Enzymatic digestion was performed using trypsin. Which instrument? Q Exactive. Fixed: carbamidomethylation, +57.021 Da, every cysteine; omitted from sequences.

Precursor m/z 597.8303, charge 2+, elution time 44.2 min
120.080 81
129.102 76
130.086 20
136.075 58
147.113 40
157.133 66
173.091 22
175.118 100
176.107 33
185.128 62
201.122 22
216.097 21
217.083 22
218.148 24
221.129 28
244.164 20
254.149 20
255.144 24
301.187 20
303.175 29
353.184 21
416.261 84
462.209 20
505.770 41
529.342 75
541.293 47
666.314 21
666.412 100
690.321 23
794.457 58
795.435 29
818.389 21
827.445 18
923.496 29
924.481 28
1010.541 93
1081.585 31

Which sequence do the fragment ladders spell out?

The neutral mass calculated from the precursor m/z 597.8303 and charge 2+ is 1193.646 Da.

With water plus a proton (19.018) as the starting point, the y ladder from the C-terminus reads:
y1 175.118: +156.100 = R
y2 303.175: +128.057 = Q
y3 416.261: +113.086 = L/I
y4 529.342: +113.081 = L/I
y5 666.412: +137.070 = H
y6 794.457: +128.045 = Q
y7 923.496: +129.039 = E
y8 1010.541: +87.045 = S
y9 1081.585: +71.044 = A
Delta mass, final y ion to intact peptide (MH+): 113.07 = L/I

b series, read from the N-terminus, starting from a proton (1.007):
b2 185.128: +184.121 = a gap consistent with A + L/I
b? 666.314: +481.186 = an unassigned stretch

IASEQHILQR matches; calculated mass 1193.652 Da. The mass differences alone cannot distinguish L from I.

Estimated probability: 0.99
Identified fragments: 157.133: a(2) | 175.118: y(1) | 185.128: b(2) | 217.083: internal SE | 244.164: a(3) | 254.149: b(3)-H2O | 303.175: y(2) | 416.261: y(3) | 505.770: y(8) 2+ | 529.342: y(4) | 541.293: y(9) 2+ | 666.314: b(6) | 666.412: y(5) | 794.457: y(6) | 923.496: y(7) | 1010.541: y(8) | 1081.585: y(9)